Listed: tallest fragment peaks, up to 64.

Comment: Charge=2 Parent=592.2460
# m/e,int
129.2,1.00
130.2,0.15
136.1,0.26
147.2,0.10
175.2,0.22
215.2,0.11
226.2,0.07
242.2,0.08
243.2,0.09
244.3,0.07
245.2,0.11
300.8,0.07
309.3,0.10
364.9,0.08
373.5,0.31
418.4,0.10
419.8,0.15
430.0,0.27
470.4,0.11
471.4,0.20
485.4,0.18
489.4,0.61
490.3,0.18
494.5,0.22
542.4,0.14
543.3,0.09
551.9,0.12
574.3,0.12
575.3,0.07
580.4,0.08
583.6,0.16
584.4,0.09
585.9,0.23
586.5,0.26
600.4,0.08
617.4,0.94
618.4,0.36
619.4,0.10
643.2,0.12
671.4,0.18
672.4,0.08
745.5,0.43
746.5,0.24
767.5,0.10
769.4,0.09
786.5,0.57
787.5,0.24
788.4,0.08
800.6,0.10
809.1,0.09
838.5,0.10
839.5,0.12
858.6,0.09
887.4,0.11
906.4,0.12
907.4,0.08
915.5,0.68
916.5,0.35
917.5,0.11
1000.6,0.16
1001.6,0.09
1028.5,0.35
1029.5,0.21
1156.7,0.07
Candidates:
1. YNC(cam)EFHEGK, firm, 98%
Mods: carbamidomethylation on C3
Chemical formula: C51H70N14O17S
Mass error: +0.9 ppm
Explained intensity: 25%
Bond coverage: 5 of 8
Protein: Glutamate dehydrogenase (A0A913XDK2)
Species: Exaiptasia diaphana
Measured neutral mass: 1182.477 Da
Residues whose order the peaks leave open: Y1-N2, H6-G8
Peak assignments:
147.2 y1
470.4 y4
617.4 y5
309.3 y5^2+
373.5 y6^2+
906.4 y7
129.2 y1-H2O
600.4 y5-NH3
618.4 y5 isotope
907.4 y7 isotope

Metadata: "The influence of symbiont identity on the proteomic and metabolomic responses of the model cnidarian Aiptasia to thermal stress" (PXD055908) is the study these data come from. The sample derives from Exaiptasia diaphana. The peptides come from proteins digested with trypsin. MS instrument: Orbitrap Fusion Lumos | fragmentation: HCD. Fragments were measured at unit resolution, so match them within 0.5 m/z.